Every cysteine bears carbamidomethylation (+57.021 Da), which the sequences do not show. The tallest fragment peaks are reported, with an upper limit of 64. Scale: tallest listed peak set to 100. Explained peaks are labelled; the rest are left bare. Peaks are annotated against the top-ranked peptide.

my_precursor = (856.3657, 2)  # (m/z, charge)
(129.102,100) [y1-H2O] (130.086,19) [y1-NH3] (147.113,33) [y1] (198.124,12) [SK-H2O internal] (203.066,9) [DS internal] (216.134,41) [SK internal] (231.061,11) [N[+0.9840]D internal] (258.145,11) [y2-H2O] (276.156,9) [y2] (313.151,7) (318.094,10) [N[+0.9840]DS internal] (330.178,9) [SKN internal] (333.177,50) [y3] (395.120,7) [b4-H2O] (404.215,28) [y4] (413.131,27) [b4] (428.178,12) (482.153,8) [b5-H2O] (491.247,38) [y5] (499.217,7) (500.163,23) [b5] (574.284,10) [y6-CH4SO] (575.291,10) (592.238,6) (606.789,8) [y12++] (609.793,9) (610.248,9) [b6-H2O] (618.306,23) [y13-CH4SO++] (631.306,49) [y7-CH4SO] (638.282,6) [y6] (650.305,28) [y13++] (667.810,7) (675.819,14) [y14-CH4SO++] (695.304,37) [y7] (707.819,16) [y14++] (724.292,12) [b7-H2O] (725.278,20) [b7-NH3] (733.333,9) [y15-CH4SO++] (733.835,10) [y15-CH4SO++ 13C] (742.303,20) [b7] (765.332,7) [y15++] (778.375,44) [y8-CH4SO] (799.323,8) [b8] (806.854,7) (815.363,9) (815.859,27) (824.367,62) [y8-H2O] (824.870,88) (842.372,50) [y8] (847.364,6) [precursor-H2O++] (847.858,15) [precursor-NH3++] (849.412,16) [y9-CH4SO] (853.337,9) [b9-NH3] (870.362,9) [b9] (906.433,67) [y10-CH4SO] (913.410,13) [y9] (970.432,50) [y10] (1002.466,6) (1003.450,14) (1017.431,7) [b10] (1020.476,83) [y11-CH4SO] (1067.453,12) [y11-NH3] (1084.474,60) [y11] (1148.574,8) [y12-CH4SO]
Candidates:
* [-17.0265]-QAN[+0.9840]DSKNGAFGM[+15.9949]SAGEK 75%
* [-17.0265]-Q[+0.9840]ANDSKNGAFGM[+15.9949]SAGEK 25%
The doubt is over which residue is modified.
Measured neutral mass: 1710.717 Da

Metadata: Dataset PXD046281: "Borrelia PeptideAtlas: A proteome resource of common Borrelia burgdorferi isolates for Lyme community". The sample comes from Borreliella burgdorferi. Sample conditions: run type: fraction series; strain: B31-5A4; extract: total proteome, high pH reversed-phase fractionation; fraction: fraction 6.